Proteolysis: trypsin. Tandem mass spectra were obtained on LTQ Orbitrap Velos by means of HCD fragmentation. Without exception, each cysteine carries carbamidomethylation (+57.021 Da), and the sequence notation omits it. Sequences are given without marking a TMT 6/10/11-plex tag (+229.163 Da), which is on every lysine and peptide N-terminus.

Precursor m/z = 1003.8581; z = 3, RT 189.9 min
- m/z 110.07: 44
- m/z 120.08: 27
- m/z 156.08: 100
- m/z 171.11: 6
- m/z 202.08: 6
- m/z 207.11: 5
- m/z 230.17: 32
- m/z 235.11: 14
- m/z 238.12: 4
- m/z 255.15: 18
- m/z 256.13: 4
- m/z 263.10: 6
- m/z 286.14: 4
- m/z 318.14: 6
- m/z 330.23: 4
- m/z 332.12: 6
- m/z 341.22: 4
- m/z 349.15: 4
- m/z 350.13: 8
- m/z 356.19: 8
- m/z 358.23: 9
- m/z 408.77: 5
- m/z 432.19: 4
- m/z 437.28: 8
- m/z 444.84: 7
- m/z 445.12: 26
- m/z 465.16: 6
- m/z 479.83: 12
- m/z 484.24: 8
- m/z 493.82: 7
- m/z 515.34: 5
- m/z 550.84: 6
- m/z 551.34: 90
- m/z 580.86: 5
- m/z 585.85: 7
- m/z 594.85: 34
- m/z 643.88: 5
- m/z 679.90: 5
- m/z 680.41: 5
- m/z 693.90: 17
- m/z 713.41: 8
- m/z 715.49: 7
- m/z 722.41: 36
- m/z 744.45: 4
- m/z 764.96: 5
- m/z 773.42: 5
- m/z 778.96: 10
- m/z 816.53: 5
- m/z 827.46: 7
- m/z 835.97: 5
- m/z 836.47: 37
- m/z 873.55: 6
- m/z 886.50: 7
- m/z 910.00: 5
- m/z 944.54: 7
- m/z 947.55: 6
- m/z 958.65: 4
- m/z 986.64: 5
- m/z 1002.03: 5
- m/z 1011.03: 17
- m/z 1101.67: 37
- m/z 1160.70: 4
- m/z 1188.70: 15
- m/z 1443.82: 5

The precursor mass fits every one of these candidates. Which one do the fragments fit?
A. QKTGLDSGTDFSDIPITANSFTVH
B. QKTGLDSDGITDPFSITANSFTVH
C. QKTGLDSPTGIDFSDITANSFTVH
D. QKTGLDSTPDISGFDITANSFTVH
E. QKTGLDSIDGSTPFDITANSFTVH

C
The counts of b and y ions that match are 16 for A, 16 for B, 22 for C, 17 for D and 16 for E.

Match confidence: 0.99
Peaks accounted for: 156.08 [y(1)] | 551.34 [b(6) 2+] | 110.07 [immonium H] | 1101.67 [b(6)] | 836.47 [b(12) 2+] | 722.41 [b(10) 2+] | 594.85 [b(7) 2+] | 230.17 [tag ion] | 120.08 [immonium F] | 255.15 [y(2)] | 693.90 [b(9) 2+] | 1011.03 [b(15) 2+] | 1188.70 [b(7)] | 235.11 [internal FS] | 778.96 [b(11) 2+] | 358.23 [b(1)] | 437.28 [b(4) 2+] | 713.41 [b(10)-H2O 2+] | 484.24 [internal PTGID] | 356.19 [y(3)] | 350.13 [internal DFS] | 715.49 [b(2)] | 827.46 [b(12)-H2O 2+] | 585.85 [b(7)-H2O 2+] | 493.82 [b(5) 2+] | 465.16 [internal DFSD] | 332.12 [internal DFS-H2O] | 263.10 [internal DF] | 202.08 [internal NS] | 873.55 [b(4)] | 171.11 [internal GL] | 1002.03 [b(15)-H2O 2+] | 408.77 [b(3) 2+] | 1443.82 [b(10)] | 816.53 [b(3)] | 986.64 [b(5)] | 207.11 [internal FS-CO] | 910.00 [b(13) 2+] | 286.14 [internal GLD] | 958.65 [a(5)] | 330.23 [a(1)] | 256.13 [internal PTG] | 1160.70 [a(7)] | 238.12 [internal PTG-H2O] | 349.15 [internal NSF]